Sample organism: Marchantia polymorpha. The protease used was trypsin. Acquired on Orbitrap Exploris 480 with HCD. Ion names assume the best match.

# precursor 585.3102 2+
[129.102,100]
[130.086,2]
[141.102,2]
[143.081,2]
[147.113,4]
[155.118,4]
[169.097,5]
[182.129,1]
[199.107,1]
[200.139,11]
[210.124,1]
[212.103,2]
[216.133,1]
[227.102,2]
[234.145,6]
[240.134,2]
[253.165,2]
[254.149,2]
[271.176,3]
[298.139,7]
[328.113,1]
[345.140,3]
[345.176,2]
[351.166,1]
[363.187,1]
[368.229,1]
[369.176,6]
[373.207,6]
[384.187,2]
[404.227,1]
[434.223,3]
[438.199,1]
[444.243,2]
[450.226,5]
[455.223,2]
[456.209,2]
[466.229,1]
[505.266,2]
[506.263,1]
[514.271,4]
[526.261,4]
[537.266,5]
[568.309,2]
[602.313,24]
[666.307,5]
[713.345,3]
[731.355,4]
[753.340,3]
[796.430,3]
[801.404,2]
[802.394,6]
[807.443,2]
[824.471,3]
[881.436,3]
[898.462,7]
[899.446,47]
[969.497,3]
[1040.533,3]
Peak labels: 147.11 = y1+ +K; 234.15 = y2+ +S; 363.19 = y3+ +E; 434.22 = y4+ +A; 505.27 = y5+ +A; 602.31 = y6+ +P; 731.36 = y7+ +E; 802.39 = y8+ +A; 899.45 = y9+ +P; 450.23 = y9++; 514.27 = y10++ +K; 143.08 = b2+ +AA; 271.18 = b3+ +K; 368.23 = b4+ +P; 568.31 = b6+ +AE; 807.44 = b9+ +PAA; 129.10 = y1-H2O+; 130.09 = y1-NH3+; 216.13 = y2-H2O+; 345.18 = y3-H2O+; 713.35 = y7-H2O+; 881.44 = y9-H2O+; 253.17 = b3-H2O+; 254.15 = b3-NH3+; 240.13 = int(PAA); 298.14 = int(PAE); 369.18 = int(AEPA); 456.21 = int(PAAES); 466.23 = int(PAEPA); 537.27 = int(PAEPAA)
Ranked matches: {"AAKPAEPAAESK": "confident"}
Modifications: none | Elemental formula: C50H84N14O18 | Precursor error: -2.5 ppm | Residues whose order the peaks leave open: none
Probably mixed in: KAAPSAQAAPEK, 2+, precursor 584.82. Ions: 200.14 = b2+; 373.21 = y3+; 444.24 = y4+; 796.43 = b9+; 801.40 = y8+; 898.46 = y9+; 969.50 = y10+; 1040.53 = y11+